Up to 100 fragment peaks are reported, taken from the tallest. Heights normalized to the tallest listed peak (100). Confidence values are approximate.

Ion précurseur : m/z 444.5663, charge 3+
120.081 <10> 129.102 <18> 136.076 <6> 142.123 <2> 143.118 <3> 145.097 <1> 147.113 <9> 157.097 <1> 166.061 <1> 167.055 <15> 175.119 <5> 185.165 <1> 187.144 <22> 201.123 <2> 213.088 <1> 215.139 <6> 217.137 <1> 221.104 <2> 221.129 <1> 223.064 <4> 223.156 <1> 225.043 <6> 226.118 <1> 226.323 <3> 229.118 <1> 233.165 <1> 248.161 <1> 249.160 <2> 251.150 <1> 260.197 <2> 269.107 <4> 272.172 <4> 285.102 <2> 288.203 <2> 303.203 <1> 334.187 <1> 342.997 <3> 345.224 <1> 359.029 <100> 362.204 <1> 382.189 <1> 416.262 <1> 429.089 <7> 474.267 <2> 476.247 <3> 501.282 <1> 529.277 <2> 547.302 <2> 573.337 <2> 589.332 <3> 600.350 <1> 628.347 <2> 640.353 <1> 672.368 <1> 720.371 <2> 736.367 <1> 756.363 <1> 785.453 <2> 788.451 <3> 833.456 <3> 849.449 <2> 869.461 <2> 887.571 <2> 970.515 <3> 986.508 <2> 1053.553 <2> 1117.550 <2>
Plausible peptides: {"TIMHLM[Oxidation]INNTK": "65%", "TIM[Oxidation]HLMINNTK": "35%"}
Measured neutral mass: 1330.677 Da
Ions assigned under the best match:
| m/z | ion |
|---|---|
| 129.102 | y1-H2O |
| 147.113 | y1 |
| 187.144 | a2 |
| 215.139 | b2 |
| 248.161 | y2 |
| 362.204 | y3 |
| 476.247 | y4 |
| 589.332 | y5 |
| 672.368 | y6-CH4SO |
| 736.367 | y6 |
| 785.453 | y7-CH4SO |
| 849.449 | y7 |
| 986.508 | y8 |
| 1053.553 | y9-CH4SO |
| 1117.550 | y9 |

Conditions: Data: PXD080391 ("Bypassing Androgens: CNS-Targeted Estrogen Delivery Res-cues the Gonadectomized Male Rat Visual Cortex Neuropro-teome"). Taxonomy: Rattus norvegicus. The enzyme used for digestion was trypsin. Data acquired on Orbitrap Exploris 480.